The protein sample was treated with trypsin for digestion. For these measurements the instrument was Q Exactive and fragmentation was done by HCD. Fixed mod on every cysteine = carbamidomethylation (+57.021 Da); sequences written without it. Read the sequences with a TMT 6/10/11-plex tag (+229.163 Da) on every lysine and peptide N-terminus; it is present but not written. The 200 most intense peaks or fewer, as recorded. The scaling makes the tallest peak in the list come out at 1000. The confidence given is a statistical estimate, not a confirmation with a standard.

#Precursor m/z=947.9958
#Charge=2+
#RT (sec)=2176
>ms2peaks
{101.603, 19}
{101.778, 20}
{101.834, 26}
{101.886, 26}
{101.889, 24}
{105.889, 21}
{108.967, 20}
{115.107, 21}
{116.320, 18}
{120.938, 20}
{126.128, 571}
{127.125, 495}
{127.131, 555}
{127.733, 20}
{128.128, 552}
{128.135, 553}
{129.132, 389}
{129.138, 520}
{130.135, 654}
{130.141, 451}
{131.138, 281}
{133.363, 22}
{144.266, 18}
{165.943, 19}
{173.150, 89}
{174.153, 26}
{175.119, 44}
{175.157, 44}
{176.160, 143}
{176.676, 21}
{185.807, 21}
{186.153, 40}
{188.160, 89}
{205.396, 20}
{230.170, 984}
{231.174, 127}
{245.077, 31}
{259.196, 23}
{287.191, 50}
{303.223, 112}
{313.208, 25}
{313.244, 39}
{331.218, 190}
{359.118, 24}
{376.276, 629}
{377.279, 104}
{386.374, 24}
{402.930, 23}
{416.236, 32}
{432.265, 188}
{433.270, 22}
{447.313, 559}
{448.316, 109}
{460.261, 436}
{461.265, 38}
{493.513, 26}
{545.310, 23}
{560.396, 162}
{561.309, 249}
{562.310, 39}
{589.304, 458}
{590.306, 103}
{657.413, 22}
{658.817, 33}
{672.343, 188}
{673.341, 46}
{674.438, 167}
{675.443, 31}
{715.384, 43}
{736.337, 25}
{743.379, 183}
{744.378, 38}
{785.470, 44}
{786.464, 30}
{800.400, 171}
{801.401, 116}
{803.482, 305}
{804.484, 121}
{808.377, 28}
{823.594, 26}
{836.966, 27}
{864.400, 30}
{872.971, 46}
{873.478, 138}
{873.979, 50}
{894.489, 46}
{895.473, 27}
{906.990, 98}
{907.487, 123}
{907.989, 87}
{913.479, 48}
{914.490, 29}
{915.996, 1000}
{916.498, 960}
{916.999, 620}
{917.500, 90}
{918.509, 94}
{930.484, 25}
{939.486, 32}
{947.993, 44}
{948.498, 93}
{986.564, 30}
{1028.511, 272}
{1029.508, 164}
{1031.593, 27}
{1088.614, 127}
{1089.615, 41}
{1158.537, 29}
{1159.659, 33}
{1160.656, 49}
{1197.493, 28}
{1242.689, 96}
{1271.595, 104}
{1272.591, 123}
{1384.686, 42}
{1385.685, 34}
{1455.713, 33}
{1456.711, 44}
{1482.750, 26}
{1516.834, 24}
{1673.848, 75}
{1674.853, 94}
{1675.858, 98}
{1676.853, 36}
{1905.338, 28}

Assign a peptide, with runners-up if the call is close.
TEEM(+15.99)AGLDENIAK
Reliability: very high
Other candidates: none found

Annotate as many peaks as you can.
  126.128 reporter ion
  127.125 reporter ion
  127.131 reporter ion
  128.128 reporter ion
  128.135 reporter ion
  129.132 reporter ion
  129.138 reporter ion
  130.135 reporter ion
  130.141 reporter ion
  131.138 reporter ion
  230.170 whole tag
  231.174 whole tag M+1
  245.077 int. DE
  303.223 a(1)
  331.218 b(1)
  359.118 int. DEN
  376.276 y(1)
  377.279 y(1) M+1
  432.265 a(2)
  433.270 a(2) M+1
  447.313 y(2)
  448.316 y(2) M+1
  460.261 b(2)
  461.265 b(2) M+1
  560.396 y(3)
  561.309 a(3)
  562.310 a(3) M+1
  589.304 b(3)
  590.306 b(3) M+1
  657.413 y(4)-NH3
  672.343 b(4)-CH4SO
  673.341 b(4)-CH4SO M+1
  674.438 y(4)
  675.443 y(4) M+1
  736.337 b(4)
  743.379 b(5)-CH4SO
  744.378 b(5)-CH4SO M+1
  785.470 y(5)-H2O
  800.400 b(6)-CH4SO
  801.401 b(6)-CH4SO M+1
  803.482 y(5)
  804.484 y(5) M+1
  864.400 b(6)
  913.479 b(7)-CH4SO
  914.490 b(7)-CH4SO M+1
  915.996 prec-CH4SO 2+
  916.498 prec-CH4SO 2+ M+1
  916.999 prec-CH4SO 2+ M+2
  917.500 prec-CH4SO 2+ M+3
  918.509 y(6)
  939.486 prec-NH3 2+
  947.993 prec 2+
  948.498 prec 2+ M+1
  1028.511 b(8)-CH4SO
  1029.508 b(8)-CH4SO M+1
  1031.593 y(7)
  1088.614 y(8)
  1089.615 y(8) M+1
  1159.659 y(9)
  1242.689 y(10)-CH4SO
  1271.595 b(10)-CH4SO
  1272.591 b(10)-CH4SO M+1
  1384.686 b(11)-CH4SO
  1385.685 b(11)-CH4SO M+1
  1455.713 b(12)-CH4SO
  1456.711 b(12)-CH4SO M+1